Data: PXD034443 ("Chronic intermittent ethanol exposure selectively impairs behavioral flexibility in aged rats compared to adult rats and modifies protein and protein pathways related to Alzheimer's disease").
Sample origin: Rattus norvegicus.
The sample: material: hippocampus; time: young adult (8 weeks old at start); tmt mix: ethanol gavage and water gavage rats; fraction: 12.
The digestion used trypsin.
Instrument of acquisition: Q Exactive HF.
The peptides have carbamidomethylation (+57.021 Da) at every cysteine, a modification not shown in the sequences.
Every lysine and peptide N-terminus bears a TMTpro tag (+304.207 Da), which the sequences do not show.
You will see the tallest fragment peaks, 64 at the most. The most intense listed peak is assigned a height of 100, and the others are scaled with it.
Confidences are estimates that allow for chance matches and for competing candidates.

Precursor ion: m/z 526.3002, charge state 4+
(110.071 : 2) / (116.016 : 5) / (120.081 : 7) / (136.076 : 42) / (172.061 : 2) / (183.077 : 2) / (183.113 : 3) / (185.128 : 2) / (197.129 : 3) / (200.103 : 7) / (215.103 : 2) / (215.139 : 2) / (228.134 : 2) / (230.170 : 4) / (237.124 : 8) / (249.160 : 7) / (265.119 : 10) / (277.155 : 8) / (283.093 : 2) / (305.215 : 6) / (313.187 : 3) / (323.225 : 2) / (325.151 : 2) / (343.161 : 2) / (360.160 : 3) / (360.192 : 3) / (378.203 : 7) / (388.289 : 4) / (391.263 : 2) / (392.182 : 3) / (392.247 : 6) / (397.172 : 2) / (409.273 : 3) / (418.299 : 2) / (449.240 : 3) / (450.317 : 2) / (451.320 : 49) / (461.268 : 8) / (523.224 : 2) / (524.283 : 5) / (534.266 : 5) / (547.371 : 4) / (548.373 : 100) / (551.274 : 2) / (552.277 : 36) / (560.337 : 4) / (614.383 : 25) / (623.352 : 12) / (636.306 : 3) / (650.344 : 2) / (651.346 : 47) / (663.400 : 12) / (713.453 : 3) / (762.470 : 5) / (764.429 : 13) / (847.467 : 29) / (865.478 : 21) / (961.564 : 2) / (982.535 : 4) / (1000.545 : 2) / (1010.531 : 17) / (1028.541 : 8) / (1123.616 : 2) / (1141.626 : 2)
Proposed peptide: SCVITYLAQVDPK (0.99)
Modifications: only the fixed ones | Molecular formula: C82[13C]14H158N18[15N]4O27S | Share of listed intensity explained: 82% | Bonds covered: 11 of 12 | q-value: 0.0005 | Source protein: StAR-related lipid transfer domain containing 10 (Stard10, Q5BJN1) | Taxon: Rattus norvegicus
Peak labels: y1+ = 451.32, y2+ = 548.37, y3+ = 663.40, y4+ = 762.47, y6+ = 961.56, b1+ = 392.25, b2+ = 552.28, b3+ = 651.35, b4+ = 764.43, b5+ = 865.48, b6+ = 1028.54, b7+ = 1141.63, b2-H2O+ = 534.27, b5-H2O+ = 847.47, b6-H2O+ = 1010.53, b7-H2O+ = 1123.62, a2+ = 524.28, a3+ = 623.35, a6+ = 1000.55, int LA = 185.13, int IT-H2O = 197.13, int AQ = 200.10, int VD = 215.10, int IT = 215.14, int QV = 228.13, int TY-CO = 237.12, int YL-CO = 249.16, int TY = 265.12, int YL = 277.16, int LAQ = 313.19, int QVD = 343.16, int ITY-H2O = 360.19, int ITY = 378.20, int TYLA = 449.24, immonium Y = 136.08, tag ion = 305.22